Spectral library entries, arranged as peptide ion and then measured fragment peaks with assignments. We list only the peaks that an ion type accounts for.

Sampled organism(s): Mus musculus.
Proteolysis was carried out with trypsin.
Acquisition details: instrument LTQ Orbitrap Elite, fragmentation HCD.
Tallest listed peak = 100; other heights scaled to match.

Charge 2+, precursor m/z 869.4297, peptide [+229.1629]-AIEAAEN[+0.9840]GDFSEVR
- 1101.524,12 <b9>
- 929.475,13 <b7>
- 924.400,24 <y8>
- 814.451,20 <b6>
- 809.380,72 <y7>
- 685.413,22 <b5>
- 637.331,62 <y5>
- 614.370,34 <b4>
- 586.373,11 <a4>
- 543.330,40 <b3>
- 515.335,10 <a3>
- 414.292,22 <b2>
- 386.297,15 <a2>
- 301.208,74 <b1>
- 274.187,42 <y2>
- 273.211,40 <a1>
- 257.159,17 <y2-NH3>
- 230.170,100 <cleaved tag>
- 175.119,70 <y1>
- 158.092,14 <y1-NH3>
- 120.081,24 <F immonium>
Assignment confidence: 0.99